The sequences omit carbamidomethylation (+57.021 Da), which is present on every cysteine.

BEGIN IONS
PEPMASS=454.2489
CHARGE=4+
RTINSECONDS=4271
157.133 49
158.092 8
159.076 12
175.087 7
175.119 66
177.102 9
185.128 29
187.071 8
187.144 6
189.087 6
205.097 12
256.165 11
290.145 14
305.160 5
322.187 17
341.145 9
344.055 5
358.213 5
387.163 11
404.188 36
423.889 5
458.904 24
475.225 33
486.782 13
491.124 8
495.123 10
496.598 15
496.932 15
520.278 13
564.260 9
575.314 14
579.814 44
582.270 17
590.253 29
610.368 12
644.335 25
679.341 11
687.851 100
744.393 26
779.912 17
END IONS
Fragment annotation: {"AL-CO internal": 157.133, "y1-NH3": 158.092, "EG-CO internal": 159.076, "y1": 175.119, "AL internal": 185.128, "EG internal": 187.071, "b3": 256.165, "y6^2": 358.213, "y12^3": 458.904, "y8^2": 486.782, "y13^3": 496.598, "y13^3 isotope": 496.932, "y14^3": 520.278, "y10^2": 579.814, "y11^2": 644.335, "y12-NH3^2": 679.341, "y12^2": 687.851, "y13^2": 744.393, "y14^2": 779.912}
Top hit: AALALSEGEKEALRAER
Est. probability: 99%
PTMs: none
Chemical formula: C76H132N24O27
Mass error: -1.6 ppm
Bonds covered: 8 of 16
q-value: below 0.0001
Protein match: Glutamate--tRNA ligase 1 (gltX1, Q5LWB2)
Position in protein: 124-140
Observed mass: 1812.966 Da
Order not fixed by the main ion series: A1-L3, G8-E9, K10-E11, A12-E16

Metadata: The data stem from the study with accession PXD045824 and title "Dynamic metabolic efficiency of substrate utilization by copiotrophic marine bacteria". The study covers Alteromonas macleodii and Ruegeria pomeroyi DSS-3. The peptides result from digestion with trypsin. Tandem mass spectra were obtained on Orbitrap Fusion.